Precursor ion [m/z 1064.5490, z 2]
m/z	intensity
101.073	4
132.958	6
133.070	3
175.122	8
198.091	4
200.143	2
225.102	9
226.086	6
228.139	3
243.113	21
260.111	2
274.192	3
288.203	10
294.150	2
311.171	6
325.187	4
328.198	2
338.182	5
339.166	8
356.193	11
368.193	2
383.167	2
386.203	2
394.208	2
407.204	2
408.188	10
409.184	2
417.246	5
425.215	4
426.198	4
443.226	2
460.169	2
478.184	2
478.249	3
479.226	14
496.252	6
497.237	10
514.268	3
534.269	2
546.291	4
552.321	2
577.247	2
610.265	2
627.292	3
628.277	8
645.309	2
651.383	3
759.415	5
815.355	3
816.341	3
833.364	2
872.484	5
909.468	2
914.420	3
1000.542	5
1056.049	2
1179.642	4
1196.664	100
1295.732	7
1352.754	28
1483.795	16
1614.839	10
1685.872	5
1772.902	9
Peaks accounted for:
288.20 y2
417.25 y3
546.29 y4
872.48 y7
1000.54 y8
1196.66 y10
1295.73 y11
1352.75 y12
1483.80 y13
1614.84 y14
1685.87 y15
1772.90 y16
356.19 b3
443.23 b4
645.31 b6
833.36 b8
1179.64 y10-17
338.18 b3-18
339.17 b3-17
425.22 b4-18
426.20 b4-17
496.25 b5-18
497.24 b5-17
627.29 b6-18
628.28 b6-17
815.36 b8-18
816.34 b8-17
914.42 b9-18
328.20 a3
325.19 int(PVQ)
386.20 int(NISA)
651.38 int(PVQLNV)
Candidate peptides:
1) QNISAMMGVPVQLNVEEIR	confident
Mods: none; Calculated monoisotopic mass: 2127.0816 Da; Mass error: +0.8 ppm; Bond coverage: 12 of 18; Observed mass: 2127.083 Da; Order not shown by the fragments: Q1-I3, P10-V11, L13-V15, I18-R19

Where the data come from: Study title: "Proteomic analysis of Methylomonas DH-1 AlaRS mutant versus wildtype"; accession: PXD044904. Sample organism: Methylomonas sp. Sample details: strain: DH-1; material: cells; medium: nitrate mineral salts medium with 20% methane. Cleaved with trypsin. Acquisition details: instrument Q Exactive Plus, fragmentation HCD.